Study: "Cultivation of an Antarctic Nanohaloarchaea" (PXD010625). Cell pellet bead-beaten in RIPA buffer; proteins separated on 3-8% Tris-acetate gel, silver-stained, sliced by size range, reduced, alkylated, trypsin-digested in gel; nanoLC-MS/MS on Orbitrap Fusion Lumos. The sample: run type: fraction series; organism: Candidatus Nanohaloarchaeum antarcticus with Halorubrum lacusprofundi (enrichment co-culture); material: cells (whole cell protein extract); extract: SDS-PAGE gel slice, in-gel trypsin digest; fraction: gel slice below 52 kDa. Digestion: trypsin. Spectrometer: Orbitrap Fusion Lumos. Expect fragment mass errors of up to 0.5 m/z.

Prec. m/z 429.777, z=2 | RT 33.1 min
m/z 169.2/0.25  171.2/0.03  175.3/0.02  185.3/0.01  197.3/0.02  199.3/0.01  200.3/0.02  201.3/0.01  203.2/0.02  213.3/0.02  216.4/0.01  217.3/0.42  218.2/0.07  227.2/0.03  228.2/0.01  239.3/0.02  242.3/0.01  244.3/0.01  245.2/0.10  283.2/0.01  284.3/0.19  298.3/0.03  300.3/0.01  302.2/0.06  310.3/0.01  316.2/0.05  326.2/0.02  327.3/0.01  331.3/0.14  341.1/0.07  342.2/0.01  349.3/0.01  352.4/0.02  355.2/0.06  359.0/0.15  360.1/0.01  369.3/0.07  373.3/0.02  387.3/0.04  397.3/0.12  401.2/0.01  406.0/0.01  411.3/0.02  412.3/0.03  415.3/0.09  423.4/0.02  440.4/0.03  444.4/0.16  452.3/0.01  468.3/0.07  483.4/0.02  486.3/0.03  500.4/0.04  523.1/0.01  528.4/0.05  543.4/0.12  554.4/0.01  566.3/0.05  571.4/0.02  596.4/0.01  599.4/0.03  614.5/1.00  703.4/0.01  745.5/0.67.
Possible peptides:
1. IMAVLLAK | 99%
Bond coverage: 6 of 7
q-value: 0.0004
Precursor neutral mass: 857.539 Da
Order taken from the database: A7-K8
Annotation: 218.2: y2, 331.3: y3, 444.4: y4, 543.4: y5, 614.5: y6, 745.5: y7, 373.3: y7(2+), 245.2: b2, 316.2: b3, 415.3: b4, 528.4: b5, 227.2: b2-18, 298.3: b3-18, 397.3: b4-18, 217.3: a2, 387.3: a4, 500.4: a5